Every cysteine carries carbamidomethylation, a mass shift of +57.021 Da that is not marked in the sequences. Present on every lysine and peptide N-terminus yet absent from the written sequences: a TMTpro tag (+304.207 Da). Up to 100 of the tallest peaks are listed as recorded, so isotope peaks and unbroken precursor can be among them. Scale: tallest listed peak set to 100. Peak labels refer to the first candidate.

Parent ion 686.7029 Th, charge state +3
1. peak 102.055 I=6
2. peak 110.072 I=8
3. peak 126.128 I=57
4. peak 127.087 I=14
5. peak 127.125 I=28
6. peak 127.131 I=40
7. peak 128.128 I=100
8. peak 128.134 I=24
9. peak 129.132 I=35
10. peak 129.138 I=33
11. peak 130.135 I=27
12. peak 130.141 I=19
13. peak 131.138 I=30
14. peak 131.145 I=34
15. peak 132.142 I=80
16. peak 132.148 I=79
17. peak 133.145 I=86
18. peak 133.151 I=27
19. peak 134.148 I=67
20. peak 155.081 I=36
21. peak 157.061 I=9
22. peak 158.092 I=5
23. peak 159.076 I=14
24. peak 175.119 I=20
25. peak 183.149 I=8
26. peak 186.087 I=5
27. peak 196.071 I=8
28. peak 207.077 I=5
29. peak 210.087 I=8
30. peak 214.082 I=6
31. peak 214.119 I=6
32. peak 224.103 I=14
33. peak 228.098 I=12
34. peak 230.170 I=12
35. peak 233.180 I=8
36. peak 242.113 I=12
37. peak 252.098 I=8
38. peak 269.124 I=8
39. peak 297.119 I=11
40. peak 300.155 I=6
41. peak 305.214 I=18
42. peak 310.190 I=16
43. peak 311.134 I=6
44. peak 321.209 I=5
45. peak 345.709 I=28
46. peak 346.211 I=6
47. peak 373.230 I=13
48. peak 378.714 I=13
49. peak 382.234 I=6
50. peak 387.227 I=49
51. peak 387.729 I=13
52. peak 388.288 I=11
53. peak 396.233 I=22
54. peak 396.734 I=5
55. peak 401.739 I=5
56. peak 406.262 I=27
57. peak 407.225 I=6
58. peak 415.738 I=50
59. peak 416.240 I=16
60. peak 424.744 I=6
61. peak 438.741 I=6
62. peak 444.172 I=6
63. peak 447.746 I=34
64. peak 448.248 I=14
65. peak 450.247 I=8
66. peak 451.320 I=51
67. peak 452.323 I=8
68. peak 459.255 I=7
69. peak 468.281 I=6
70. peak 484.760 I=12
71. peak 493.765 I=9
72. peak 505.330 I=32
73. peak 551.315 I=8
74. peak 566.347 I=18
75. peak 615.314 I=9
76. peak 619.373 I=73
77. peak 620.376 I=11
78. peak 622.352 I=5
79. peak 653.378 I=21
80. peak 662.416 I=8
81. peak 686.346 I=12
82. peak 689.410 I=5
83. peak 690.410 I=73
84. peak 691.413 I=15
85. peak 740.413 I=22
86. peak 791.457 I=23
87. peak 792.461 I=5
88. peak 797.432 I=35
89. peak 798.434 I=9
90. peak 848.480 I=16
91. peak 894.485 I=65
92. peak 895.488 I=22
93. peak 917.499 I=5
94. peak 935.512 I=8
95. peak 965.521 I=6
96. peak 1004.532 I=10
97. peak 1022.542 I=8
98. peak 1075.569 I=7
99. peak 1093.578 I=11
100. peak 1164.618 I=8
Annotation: y1 (451.320), y2 (566.347), y3 (653.378), y4 (740.413), y5 (797.432), y6 (894.485), y6++ (447.746), y7 (965.521), b1 (406.262), b2 (505.330), b3 (619.373), b4 (690.410), b5 (791.457), b6 (848.480), b7 (935.512), b8 (1022.542), b9 (1093.578), b10 (1164.618), y6-H2O++ (438.741), b7-H2O (917.499), b8-H2O (1004.532), b9-H2O (1075.569), a4 (662.416), int. PG-CO (127.087), int. PG (155.081), int. NA-CO (158.092), int. TG (159.076), int. NA (186.087), int. VN (214.119), int. PGS-H2O (224.103), int. PGS (242.113), int. PGSSD (444.172), tag ion (305.214), reporter (126.128), reporter (127.125), reporter (127.131), reporter (128.128), reporter (128.134), reporter (129.132), reporter (129.138), reporter (130.135), reporter (130.141), reporter (131.138), reporter (131.145), reporter (132.142), reporter (132.148), reporter (133.145), reporter (133.151), reporter (134.148), y6++ isotope (448.248), y1 isotope (452.323), b3 isotope (620.376), b4 isotope (691.413), b5 isotope (792.461), y5 isotope (798.434), y6 isotope (895.488)
Suggested sequence: TVNATGSSAAPGSSDK (99%)
Modified residues: only the fixed ones | Theoretical neutral mass: 2057.0886 Da | Precursor mass error: -0.8 ppm | Bond coverage: 15 of 15 | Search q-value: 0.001 | From protein: Zinc finger CCCH domain-containing protein 4 (ZC3H4, Q9UPT8) | Residues: 1052-1067 | Residues whose order the peaks leave open: none

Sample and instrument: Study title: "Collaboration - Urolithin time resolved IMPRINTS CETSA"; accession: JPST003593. Sample from Homo sapiens. Conditions of this sample: strain: HEK293; material: cells; fraction: 8. Digestion: trypsin. Instrument = Q Exactive; fragmentation = HCD.